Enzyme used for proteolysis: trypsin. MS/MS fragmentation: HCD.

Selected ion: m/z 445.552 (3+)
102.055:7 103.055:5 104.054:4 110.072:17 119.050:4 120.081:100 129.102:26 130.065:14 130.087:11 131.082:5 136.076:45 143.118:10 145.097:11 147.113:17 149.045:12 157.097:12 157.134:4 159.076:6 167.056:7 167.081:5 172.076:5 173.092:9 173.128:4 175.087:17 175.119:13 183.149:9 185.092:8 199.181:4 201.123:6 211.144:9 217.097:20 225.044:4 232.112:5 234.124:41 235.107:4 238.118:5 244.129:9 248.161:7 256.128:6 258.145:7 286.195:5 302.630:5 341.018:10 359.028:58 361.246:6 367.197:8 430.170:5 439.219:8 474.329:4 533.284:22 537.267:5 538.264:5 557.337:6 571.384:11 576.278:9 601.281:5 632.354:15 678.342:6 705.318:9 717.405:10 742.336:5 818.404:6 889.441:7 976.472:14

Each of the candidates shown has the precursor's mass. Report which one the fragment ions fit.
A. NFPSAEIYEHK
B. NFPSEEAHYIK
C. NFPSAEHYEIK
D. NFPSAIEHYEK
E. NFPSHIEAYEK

D: NFPSAIEHYEK.

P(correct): 99%
What each peak is: 102.055 = immonium E, 110.072 = immonium H, 120.081 = immonium F, 129.102 = y1-H2O, 130.087 = y1-NH3, 136.076 = immonium Y, 147.113 = y1, 234.124 = a2, 238.118 = internal-PSA-H2O, 256.128 = internal-PSA, 258.145 = y2-H2O, 430.170 = internal-EHY, 439.219 = y3, 537.267 = y9^2, 576.278 = y4, 705.318 = y5, 742.336 = b7-NH3, 818.404 = y6, 889.441 = y7, 976.472 = y8